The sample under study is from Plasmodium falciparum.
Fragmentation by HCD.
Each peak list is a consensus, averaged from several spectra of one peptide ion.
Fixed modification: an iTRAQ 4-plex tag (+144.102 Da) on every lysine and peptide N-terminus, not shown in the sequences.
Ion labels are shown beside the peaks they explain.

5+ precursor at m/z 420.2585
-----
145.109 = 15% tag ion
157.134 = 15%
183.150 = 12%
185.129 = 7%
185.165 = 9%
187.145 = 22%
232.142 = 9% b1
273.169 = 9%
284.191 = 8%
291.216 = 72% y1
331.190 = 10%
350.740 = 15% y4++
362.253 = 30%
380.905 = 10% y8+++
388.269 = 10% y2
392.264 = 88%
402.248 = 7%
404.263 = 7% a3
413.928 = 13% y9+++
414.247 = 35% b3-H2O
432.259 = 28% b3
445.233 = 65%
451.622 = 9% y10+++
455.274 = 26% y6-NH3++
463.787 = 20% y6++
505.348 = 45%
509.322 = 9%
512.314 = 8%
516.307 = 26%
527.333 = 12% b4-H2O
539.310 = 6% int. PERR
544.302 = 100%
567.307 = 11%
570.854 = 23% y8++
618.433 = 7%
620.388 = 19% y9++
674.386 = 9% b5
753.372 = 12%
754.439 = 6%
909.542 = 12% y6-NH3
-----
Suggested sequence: SLSIEALVTIPERRPK
Assignment confidence: 99%
Chemical formula: C88[13C]6H165N25[15N]2O26 | Monoisotopic mass: 2096.2561 Da | Bonds covered: 10 of 15